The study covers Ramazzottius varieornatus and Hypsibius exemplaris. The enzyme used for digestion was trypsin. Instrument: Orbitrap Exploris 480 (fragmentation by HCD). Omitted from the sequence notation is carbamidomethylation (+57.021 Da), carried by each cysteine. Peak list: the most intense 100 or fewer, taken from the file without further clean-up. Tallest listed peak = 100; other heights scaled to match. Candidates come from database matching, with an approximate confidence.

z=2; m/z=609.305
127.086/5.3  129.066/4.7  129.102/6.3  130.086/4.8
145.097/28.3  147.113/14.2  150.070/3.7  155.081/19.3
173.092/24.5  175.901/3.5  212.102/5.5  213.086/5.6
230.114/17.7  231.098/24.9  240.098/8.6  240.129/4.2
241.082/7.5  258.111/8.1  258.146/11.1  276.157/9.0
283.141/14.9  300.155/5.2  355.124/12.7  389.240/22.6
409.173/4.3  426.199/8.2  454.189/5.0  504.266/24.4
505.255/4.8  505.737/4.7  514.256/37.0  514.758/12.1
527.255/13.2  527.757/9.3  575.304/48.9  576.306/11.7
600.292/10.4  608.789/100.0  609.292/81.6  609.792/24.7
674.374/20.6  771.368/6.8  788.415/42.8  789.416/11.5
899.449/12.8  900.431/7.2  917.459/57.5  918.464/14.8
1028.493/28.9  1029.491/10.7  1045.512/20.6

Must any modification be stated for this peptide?
Negative.

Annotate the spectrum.
y1+: 147.113
y2+: 276.157
y3+: 389.240
y4+: 504.266
y5+: 575.304
y6+: 674.374
y7+: 788.415
y8+: 917.459
y9+: 1045.512
b2+: 173.092
y1-H2O+: 129.102
y1-NH3+: 130.086
y2-H2O+: 258.146
y8-H2O+: 899.449
y8-NH3+: 900.431
y9-NH3+: 1028.493
y9-H2O++: 514.256
b2-H2O+: 155.081
b3-H2O+: 283.141
a2+: 145.097
internal TQ-H2O: 212.102
internal TQ: 230.114
internal ADL: 300.155
y9-H2O++ isotope: 514.758
y5+ isotope: 576.306
y7+ isotope: 789.416
y8+ isotope: 918.464
y9-NH3+ isotope: 1029.491

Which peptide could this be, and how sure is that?
1) ATQENVADLEK (confidence 99%)

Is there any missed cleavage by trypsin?
No.